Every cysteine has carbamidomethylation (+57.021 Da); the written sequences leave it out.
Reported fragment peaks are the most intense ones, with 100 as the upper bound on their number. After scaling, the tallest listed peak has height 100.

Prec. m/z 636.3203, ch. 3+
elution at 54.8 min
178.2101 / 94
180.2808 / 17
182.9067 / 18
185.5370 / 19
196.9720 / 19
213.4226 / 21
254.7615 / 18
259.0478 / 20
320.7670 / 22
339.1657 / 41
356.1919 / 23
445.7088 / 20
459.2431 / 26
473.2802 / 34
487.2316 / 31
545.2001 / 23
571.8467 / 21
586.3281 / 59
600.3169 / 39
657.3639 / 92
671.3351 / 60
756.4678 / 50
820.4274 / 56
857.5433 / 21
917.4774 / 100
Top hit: QVQMIFQDPYASLNPR (0.90)
Modifications: none; Chemical formula: C85H131N23O25S; Calculated monoisotopic mass: 1905.9407 Da; Mass error: -0.9 ppm; Intensity explained: 49%; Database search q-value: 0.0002; Protein: Oligopeptide transport ATP-binding protein AppF (MSMEG_0639, A0QQ61); Neutral mass: 1905.939 Da; Residues the ladder does not order: Q1-Q3, F6-D8, S12-R16
Assignments:
ion	m/z
b(3)-NH3	339.17
b(3)	356.19
y(8)++	459.24
b(4)	487.23
y(5)	586.33
b(5)	600.32
y(6)	657.36
y(7)	820.43
y(8)	917.48

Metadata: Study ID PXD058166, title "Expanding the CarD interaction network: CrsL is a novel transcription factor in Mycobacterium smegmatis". The sample material stems from Mycolicibacterium smegmatis. Sample details: material: cells; genotype: CarD-FLAG; treatment: anhydrotetracycline induction; dose: 1 ng/mL anhydrotetracycline; time: stationary phase (24 h); medium: Middlebrook 7H9 with 0.2% glycerol and 0.05% Tween 80; extract: anti-FLAG immunoprecipitation eluate. Peptides were generated by digestion with trypsin. The mass spectrometer used was Orbitrap Fusion Lumos, with HCD as the fragmentation method.